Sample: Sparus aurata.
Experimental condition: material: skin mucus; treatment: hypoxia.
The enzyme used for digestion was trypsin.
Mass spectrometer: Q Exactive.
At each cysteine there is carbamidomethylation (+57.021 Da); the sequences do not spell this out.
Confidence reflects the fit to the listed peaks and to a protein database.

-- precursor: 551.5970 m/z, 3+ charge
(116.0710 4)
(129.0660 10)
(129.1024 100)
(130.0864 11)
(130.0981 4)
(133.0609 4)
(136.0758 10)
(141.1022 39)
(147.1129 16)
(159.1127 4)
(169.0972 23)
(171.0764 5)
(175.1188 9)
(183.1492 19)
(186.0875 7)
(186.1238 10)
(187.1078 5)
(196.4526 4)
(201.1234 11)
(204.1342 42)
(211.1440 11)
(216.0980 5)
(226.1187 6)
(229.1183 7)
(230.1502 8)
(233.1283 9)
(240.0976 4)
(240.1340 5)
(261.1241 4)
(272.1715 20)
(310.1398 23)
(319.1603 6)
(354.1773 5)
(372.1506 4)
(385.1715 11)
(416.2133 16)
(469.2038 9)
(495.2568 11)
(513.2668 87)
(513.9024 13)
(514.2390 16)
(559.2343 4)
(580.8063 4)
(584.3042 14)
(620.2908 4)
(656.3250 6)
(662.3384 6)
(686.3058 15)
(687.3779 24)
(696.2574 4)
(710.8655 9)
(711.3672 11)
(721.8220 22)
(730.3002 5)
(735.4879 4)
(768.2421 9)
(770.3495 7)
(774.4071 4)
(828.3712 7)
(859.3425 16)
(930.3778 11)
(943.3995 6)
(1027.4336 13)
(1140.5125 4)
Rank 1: LPAGGADKDDEAPPDGK
ID confidence: 99%
Competing matches: none
PTMs: none
Elemental formula: C69H109N19O28
Precursor error: +0.1 ppm
Share of listed intensity explained: 59%
Bonds covered: 11 of 16
Organism: Sparus aurata
Order taken from the database: G4-K8, D10-E11
Marked peaks: y1-H2O at 129.10; y1-NH3 at 130.09; y1 at 147.11; a2 at 183.15; int. AGG at 186.09; y2-H2O at 186.12; y2-NH3 at 187.11; y2 at 204.13; b2 at 211.14; int. PAG at 226.12; int. PPD at 310.14; y3 at 319.16; int. PAGGA at 354.18; y4 at 416.21; int. PAGGAD at 469.20; y5-H2O at 495.26; y5 at 513.27; y16+++ at 513.90; y16+++ 13C at 514.24; y6 at 584.30; y14++ at 686.31; y15++ at 721.82; y16++ at 770.35; y8 at 828.37; y9 at 943.40; b12 at 1140.51